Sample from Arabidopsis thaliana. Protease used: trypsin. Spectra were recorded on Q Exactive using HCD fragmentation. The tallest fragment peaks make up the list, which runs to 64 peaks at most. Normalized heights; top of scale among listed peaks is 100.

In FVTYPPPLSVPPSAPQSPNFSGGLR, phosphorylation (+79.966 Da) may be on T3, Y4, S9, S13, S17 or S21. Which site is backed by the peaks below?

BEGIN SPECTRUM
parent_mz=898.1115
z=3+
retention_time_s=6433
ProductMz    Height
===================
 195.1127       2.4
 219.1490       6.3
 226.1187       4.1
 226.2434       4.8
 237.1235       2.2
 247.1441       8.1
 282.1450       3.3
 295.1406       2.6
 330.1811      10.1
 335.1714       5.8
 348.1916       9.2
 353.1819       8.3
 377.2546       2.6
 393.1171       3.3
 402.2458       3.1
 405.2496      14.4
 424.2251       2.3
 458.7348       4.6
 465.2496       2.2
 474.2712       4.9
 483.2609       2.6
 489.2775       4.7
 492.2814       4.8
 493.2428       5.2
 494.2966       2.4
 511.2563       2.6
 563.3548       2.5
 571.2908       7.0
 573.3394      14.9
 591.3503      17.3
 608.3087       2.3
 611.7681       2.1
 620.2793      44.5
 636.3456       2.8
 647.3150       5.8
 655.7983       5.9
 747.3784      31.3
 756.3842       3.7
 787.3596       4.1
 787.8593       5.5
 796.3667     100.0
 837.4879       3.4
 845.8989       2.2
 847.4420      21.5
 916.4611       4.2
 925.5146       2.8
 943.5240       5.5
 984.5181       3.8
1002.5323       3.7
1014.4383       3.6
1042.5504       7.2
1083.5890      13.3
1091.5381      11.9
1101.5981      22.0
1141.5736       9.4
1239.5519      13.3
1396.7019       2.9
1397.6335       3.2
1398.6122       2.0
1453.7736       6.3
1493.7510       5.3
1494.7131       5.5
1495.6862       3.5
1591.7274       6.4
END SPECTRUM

Answer: S17 (FVTYPPPLSVPPSAPQS[Phospho]PNFSGGLR). Supporting ion data: y11^2 at 620.2793, y11 at 1239.5519 and b14 at 1453.7736. Fit: S17, not S13. A modification at S17 accounts for y5 at 489.2775, y6 at 636.3456 and y8 at 847.4420, whereas one at S21 does not. Looking at y11^2 at 620.2793, y15^2 at 796.3667 and b10 at 1101.5981, the match is with S17, not with S9.

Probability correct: 99%
Labelled peaks: int(PP) = 195.1127; a2 = 219.1490; int(PQ) = 226.1187; b2 = 247.1441; int(PPS) = 282.1450; b3-H2O = 330.1811; b3 = 348.1916; int(PPSA) = 353.1819; int(PQS[Phospho]) = 393.1171; y4 = 402.2458; int(PPPL) = 405.2496; y8^2 = 424.2251; y9-H3PO4^2 = 458.7348; a4 = 483.2609; y5 = 489.2775; int(PPPLS) = 492.2814; b4-H2O = 493.2428; int(PPLSV) = 494.2966; b4 = 511.2563; y11-H3PO4^2 = 571.2908; int(PPPLSV) = 591.3503; b5 = 608.3087; y11-NH3^2 = 611.7681; y11^2 = 620.2793; y6 = 636.3456; y12^2 = 655.7983; y15-H3PO4^2 = 747.3784; y15-H2O^2 = 787.3596; y15-NH3^2 = 787.8593; y15^2 = 796.3667; y16^2 = 845.8989; y8 = 847.4420; y9-H3PO4 = 916.4611; b9-H2O = 984.5181; b9 = 1002.5323; y9 = 1014.4383; y21-H3PO4^2 = 1042.5504; b10-H2O = 1083.5890; y21^2 = 1091.5381; b10 = 1101.5981; y11-H3PO4 = 1141.5736; y11 = 1239.5519; y14-H3PO4 = 1396.7019; b14 = 1453.7736; y15-H3PO4 = 1493.7510; y15 = 1591.7274